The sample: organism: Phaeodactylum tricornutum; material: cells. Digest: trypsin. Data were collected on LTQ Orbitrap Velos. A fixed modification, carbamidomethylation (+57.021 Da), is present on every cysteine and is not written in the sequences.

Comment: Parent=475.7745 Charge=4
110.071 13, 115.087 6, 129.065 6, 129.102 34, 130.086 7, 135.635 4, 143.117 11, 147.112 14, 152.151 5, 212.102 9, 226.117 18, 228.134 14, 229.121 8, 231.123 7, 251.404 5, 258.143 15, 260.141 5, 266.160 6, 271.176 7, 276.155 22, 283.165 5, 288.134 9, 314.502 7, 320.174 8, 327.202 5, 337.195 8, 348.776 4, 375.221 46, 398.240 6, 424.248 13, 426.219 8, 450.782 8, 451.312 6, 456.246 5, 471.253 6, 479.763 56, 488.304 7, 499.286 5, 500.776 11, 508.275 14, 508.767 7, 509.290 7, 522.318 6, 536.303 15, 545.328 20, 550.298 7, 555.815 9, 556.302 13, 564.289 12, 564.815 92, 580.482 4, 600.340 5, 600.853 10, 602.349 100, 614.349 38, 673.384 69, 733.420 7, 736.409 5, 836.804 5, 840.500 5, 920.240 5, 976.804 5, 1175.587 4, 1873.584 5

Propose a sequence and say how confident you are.
KHQKPNPQLGVAGGIVEK
How sure: 99%

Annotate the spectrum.
110.07: H immonium
129.07: internal AG
129.10: y1-H2O
130.09: y1-NH3
147.11: y1
212.10: internal PN
226.12: internal PQ
228.13: internal GVA
258.14: y2-H2O
266.16: b2
276.16: y2
320.17: b8^3+
327.20: internal GGIV
337.20: y7^2+
375.22: y3
398.24: internal QLGV
471.25: b8-NH3^2+
479.76: b8^2+
488.30: y4
509.29: b15^3+
522.32: b4
536.30: b9^2+
545.33: y5
550.30: internal PNPQL
555.82: b10-H2O^2+
556.30: b10-NH3^2+
564.82: b10^2+
602.35: y6
614.35: b11^2+
673.38: y7

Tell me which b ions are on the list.
b2, b4, b8, b9, b10, b11 and b15.

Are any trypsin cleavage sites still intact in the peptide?
The missed-cleavage count is 1, with no cut after K1.